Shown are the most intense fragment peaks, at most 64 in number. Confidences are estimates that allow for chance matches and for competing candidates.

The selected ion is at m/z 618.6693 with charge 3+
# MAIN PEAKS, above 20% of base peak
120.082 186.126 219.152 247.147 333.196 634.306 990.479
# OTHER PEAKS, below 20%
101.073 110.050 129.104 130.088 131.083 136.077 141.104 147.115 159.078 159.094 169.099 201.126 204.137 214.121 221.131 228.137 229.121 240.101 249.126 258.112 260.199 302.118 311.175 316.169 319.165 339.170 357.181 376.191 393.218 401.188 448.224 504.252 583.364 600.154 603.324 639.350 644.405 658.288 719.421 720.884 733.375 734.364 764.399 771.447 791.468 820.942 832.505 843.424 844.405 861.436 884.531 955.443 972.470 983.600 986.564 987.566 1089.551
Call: NVLSYSDDKIMSQLIK (prob. 90%)
Modifications: none
Chemical formula: C81H136N20O27S
Monoisotopic mass: 1852.9605 Da
Mass error: +13.8 ppm
Share of listed intensity explained: 14%
Cleavages seen: 8 of 15
Order taken from the database: N1-V2, S6-K9, M11-L14
Peak labels: 101.073: Q immonium, 129.104: y(1)-H2O, 130.088: y(1)-NH3, 136.077: Y immonium, 147.115: y(1), 186.126: a(2), 214.121: b(2), 260.199: y(2), 639.350: y(11) 2+, 719.421: y(6), 720.884: y(12) 2+, 764.399: y(13) 2+, 820.942: y(14) 2+, 832.505: y(7)
Probably mixed in: FVEQVWDWK, 2+, precursor 618.81. Ions: 247.147: b(2), 333.196: y(2), 376.191: b(3), 448.224: y(3), 504.252: b(4), 603.324: b(5), 634.306: y(4), 733.375: y(5), 861.436: y(6), 990.479: y(7), 1089.551: y(8)

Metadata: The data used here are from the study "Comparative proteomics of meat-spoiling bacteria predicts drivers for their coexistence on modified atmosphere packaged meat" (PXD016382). Sample conditions: material: bacterial cells; medium: meat simulation medium; time: exponential growth phase. The proteins had been digested by trypsin. Run on Q Exactive HF-X, fragmented with HCD.